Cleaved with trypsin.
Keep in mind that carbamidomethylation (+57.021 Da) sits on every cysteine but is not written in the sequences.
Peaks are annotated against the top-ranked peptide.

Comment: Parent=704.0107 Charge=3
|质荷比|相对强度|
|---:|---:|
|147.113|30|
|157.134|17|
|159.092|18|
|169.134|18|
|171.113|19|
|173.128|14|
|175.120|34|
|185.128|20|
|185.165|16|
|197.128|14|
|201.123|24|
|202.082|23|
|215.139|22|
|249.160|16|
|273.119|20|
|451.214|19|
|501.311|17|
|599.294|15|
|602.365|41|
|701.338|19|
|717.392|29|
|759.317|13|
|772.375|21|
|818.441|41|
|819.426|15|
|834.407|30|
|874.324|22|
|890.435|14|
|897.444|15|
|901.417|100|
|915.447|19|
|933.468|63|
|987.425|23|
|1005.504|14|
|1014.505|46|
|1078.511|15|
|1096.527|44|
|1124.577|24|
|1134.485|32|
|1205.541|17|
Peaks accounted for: int AI-CO 157.134; b2 171.113; y1 175.120; int AI 185.128; b8++ 451.214; y5 501.311; y6 602.365; b6 701.338; y7 717.392; b7 772.375; y8 818.441; b8 901.417; y9-H2O 915.447; y9 933.468; b9 1014.505; y10-H2O 1078.511; y10 1096.527
Possible identities:
1. GIRDCVAEIYDTDTAAAIR, 99%
Monoisotopic mass: 2109.0161 Da; Explained intensity: 56%; Bonds covered: 11 of 18; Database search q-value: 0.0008; Order not fixed by the main ion series: G1-I2, R3-V6, A15-I18